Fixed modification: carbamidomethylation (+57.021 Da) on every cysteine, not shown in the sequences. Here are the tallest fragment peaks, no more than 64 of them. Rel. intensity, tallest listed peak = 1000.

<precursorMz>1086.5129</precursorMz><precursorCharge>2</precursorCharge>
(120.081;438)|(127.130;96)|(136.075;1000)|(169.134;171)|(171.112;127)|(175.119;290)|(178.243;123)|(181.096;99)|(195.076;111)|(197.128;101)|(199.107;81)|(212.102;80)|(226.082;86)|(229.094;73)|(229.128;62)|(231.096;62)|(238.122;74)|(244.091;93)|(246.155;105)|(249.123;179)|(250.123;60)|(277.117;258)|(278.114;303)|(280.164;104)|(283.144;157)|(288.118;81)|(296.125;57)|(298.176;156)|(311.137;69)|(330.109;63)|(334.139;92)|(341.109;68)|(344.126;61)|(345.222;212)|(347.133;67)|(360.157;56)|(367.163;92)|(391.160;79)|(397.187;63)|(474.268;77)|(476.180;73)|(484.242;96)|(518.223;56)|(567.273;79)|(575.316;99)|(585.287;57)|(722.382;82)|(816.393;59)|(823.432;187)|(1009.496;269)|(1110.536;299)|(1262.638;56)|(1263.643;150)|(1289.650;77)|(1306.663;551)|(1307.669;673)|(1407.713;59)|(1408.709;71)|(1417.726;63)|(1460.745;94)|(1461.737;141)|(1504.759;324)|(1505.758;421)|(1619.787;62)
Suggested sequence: GGYFENPTPVTGETFTEVAR
Probability: 0.99
Modified residues: none; Chemical formula: C97H142N24O33; Theoretical neutral mass: 2171.0171 Da; Error: -2.7 ppm; Explained intensity: 80%; Backbone bonds with an ion: 13 of 19; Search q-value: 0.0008; Observed mass: 2171.011 Da; Order taken from the database: G1-Y3, F4-N6, P9-V10, G12-E13
Fragment assignments:
| m/z | ion |
|---|---|
| 136.075 | Imm-Y |
| 1307.669 | y12 13C |
| 1306.663 | y12 |
| 120.081 | Imm-F |
| 1505.758 | y14 13C |
| 1504.759 | y14 |
| 278.114 | b3 |
| 1110.536 | y10 |
| 175.119 | y1 |
| 1009.496 | y9 |
| 277.117 | FE internal |
| 345.222 | y3 |
| 823.432 | y7 |
| 249.123 | TF internal |
| 169.134 | PV-CO internal |
| 283.144 | YF-CO internal |
| 298.176 | TPV internal |
| 171.112 | VA internal |
| 246.155 | y2 |
| 280.164 | TPV-H2O internal |
| 197.128 | PV internal |
| 575.316 | y5 |
| 181.096 | PT-H2O internal |
| 484.242 | PVTGE internal |
| 244.091 | EN internal |
| 226.082 | EN-H2O internal |
| 722.382 | y6 |
| 288.118 | TGE internal |
| 199.107 | PT internal |
| 212.102 | NP internal |
| 391.160 | FEN internal |
| 474.268 | y4 |
| 1289.650 | y12-NH3 |
| 1408.709 | y13 13C |
| 311.137 | YF internal |
| 231.096 | ET internal |
| 229.128 | y2-NH3 |
| 1407.713 | y13 |
| 585.287 | PVTGET internal |

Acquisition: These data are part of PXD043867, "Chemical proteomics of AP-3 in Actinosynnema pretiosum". The sample was obtained from Actinosynnema pretiosum. Recorded for this sample: strain: ATCC 31280; material: mycelium cell lysate; genotype: wild type; extract: photoaffinity probe pull-down, streptavidin enrichment; tmt mix: dead-YNE control probe (126) and QG-YNE AP-3 probe (127). The peptides result from digestion with trypsin. Which instrument and fragmentation? Orbitrap Fusion Lumos and HCD.